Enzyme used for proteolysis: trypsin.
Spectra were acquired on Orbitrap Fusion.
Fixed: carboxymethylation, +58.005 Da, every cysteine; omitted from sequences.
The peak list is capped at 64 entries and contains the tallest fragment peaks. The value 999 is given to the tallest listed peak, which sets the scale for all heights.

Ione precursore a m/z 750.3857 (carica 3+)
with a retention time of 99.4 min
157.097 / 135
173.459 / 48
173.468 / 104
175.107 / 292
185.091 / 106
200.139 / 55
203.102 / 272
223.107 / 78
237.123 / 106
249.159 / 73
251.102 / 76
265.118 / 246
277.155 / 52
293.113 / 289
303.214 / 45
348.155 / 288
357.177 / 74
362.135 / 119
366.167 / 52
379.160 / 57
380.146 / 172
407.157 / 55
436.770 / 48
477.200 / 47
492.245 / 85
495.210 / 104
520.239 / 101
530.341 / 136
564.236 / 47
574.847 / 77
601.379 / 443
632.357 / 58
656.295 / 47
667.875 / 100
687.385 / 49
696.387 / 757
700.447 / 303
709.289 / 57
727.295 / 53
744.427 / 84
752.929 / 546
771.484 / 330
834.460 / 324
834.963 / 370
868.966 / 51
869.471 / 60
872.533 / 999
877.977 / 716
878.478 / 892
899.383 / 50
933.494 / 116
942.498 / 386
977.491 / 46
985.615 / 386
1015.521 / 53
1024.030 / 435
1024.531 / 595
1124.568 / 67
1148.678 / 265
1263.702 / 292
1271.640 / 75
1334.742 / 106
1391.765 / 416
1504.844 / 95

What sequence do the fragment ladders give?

Precursor record: m/z 750.3857 | charge 3+ | neutral mass 2248.135 Da.

With water plus a proton (19.018) as the starting point, the y ladder from the C-terminus reads:
y2 303.214: +284.196 = a gap, perhaps K + R
y4 530.341: +227.127 = a gap, perhaps A + R, or L/I + N, or Q + V
y5 601.379: +71.038 = A
y6 700.447: +99.068 = V
y7 771.484: +71.037 = A
y8 872.533: +101.049 = T
y9 985.615: +113.082 = L/I
y10 1148.678: +163.063 = Y
y11 1263.702: +115.024 = D
y12 1334.742: +71.040 = A
y13 1391.765: +57.023 = G
y14 1504.844: +113.079 = L/I
MH+ exceeds the last y ion by 744.30, corresponding to a gap, left open

Starting from a proton (1.007), the b series reads from the N-terminus:
b2 203.102: +202.095 = a gap, perhaps A + M, or T + T
b3 366.167: +163.065 = Y
b4 495.210: +129.043 = E

The complement of y 1504.844 lies 250.10 from b 495.210: a gap, perhaps S + Y

The steps fix <gap 202.095>YE<gap 250.10>LGADYLTAVA<gap 227.127><gap 284.196>, where a mass stands for residues that they leave open. Any L could be I.

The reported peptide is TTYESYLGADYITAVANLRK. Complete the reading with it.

202.095 Da is TT, whose residues add up to 202.095.
250.10 Da is SY, whose residues add up to 250.095.
227.127 Da is NL, whose residues add up to 227.127.
284.196 Da is RK, whose residues add up to 284.196.
The peptide's calculated mass is 2248.138 Da.

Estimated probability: 99%
Explained peaks:
ion	m/z
a2	175.107
b2-H2O	185.091
y3-NH3++	200.139
b2	203.102
int. SY-CO	223.107
int. TY-CO	237.123
int. YL-CO	249.159
int. SY	251.102
int. TY	265.118
int. YL	277.155
int. YE	293.113
y2	303.214
b3-H2O	348.155
int. LGAD	357.177
int. YES-H2O	362.135
b3	366.167
int. YES	380.146
int. GADY	407.157
y8++	436.770
b4-H2O	477.200
b4	495.210
y4	530.341
b5-H2O	564.236
y10++	574.847
y5	601.379
y11++	632.357
y12++	667.875
y13-H2O++	687.385
y13++	696.387
y6	700.447
b6-H2O	727.295
y14++	752.929
y7	771.484
y15++	834.460
y15++ iso1	834.963
y16-H2O++	868.966
y16-NH3++	869.471
y8	872.533
y16++	877.977
y16++ iso1	878.478
y17-H2O++	933.494
y17++	942.498
y9	985.615
y18-NH3++	1015.521
y18++	1024.030
y18++ iso1	1024.531
y10	1148.678
y11	1263.702
y12	1334.742
y13	1391.765
y14	1504.844